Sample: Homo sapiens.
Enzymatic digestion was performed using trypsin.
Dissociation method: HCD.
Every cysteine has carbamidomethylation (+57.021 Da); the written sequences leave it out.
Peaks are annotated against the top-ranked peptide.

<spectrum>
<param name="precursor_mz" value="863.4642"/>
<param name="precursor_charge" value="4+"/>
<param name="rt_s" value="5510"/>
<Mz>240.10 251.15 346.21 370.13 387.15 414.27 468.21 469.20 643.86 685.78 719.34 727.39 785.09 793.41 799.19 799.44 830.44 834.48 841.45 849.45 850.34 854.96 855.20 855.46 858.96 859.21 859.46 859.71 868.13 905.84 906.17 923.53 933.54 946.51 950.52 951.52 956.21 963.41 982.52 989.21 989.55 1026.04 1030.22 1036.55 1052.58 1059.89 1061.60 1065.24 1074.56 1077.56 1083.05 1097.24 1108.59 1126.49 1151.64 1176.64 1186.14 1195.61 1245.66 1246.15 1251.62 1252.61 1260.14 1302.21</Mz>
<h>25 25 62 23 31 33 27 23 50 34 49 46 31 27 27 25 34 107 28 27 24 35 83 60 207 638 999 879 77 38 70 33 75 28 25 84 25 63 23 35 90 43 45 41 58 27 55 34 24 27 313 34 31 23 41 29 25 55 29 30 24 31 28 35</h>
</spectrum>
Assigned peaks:
  240.10 b2-H2O
  346.21 y4
  370.13 b3-NH3
  387.15 b3
  468.21 b4-H2O
  469.20 b4-NH3
  719.34 b6-NH3
  727.39 y13 2+
  799.19 y28 4+
  799.44 y28 4+ isotope
  830.44 y22 3+
  849.45 b7
  854.96 b15-H2O 2+
  855.46 b15-NH3 2+
  858.96 prec-H2O 4+
  859.21 prec-NH3 4+
  859.46 prec-NH3 4+ isotope
  859.71 prec-NH3 4+ 2nd isotope
  868.13 y23 3+
  905.84 y24 3+
  906.17 y24 3+ isotope
  951.52 y25 3+
  989.21 y26 3+
  989.55 y26 3+ isotope
  1065.24 y28 3+
  1083.05 y19-NH3 2+
  1176.64 y21 2+
ID: QEEVLHILHGLGWTLRDYVRGYILQDAAGK, 90%
Elemental formula: C157H244N44O44
Monoisotopic mass: 3449.8208 Da
Precursor error: +2.0 ppm
Explained intensity: 74%
From protein: Zinc finger protein basonuclin-2 (BNC2, Q6ZN30)
Residues: 199-228
Neutral mass: 3449.828 Da
Stretches of unproven order: Q1-E2, G10-D17, Y18-D26, A27-K30